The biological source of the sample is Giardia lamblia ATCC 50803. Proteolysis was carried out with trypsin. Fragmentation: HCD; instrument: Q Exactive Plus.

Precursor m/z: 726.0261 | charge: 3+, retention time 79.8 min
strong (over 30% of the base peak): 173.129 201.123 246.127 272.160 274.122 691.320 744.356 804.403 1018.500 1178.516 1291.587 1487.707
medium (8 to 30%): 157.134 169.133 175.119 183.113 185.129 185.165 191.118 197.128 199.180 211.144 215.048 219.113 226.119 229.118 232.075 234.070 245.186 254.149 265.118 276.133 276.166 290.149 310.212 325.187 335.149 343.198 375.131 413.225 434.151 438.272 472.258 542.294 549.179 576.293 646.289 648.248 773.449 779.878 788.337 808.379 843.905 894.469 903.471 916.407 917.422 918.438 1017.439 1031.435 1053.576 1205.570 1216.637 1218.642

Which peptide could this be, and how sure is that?
SLAAFAGAPVLFDQC[+57.0215]SQHTR [99%]

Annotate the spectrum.
  175.119 y1
  276.166 y2
  413.225 y3
  788.337 y6
  916.407 y7
  1031.435 y8
  1178.516 y9
  1291.587 y10
  646.289 y10^2+
  1487.707 y12
  744.356 y12^2+
  779.878 y13^2+
  808.379 y14^2+
  843.905 y15^2+
  201.123 b2
  272.160 b3
  343.198 b4
  183.113 b2-H2O
  254.149 b3-H2O
  325.187 b4-H2O
  472.258 b5-H2O
  173.129 a2
  157.134 LA-CO internal
  169.133 PV-CO internal
  185.129 LA internal
  191.118 AF-CO internal
  197.128 PV internal
  219.113 AF internal
  226.119 GAP internal
  276.133 FAG internal
  290.149 AAF internal
  310.212 PVL internal

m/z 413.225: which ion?
That peak, m/z 413.225, is y3: the last 3 residues (HTR), charge 1+.

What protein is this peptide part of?
Dipeptidyl peptidase 3 (GL50803_0033689, A8B3Q8, Giardia intestinalis), residues 35 to 54; it is shared, with other genes numbering 1.

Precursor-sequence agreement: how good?
Taking 726.0250 as the calculated m/z, the error equals +1.5 ppm.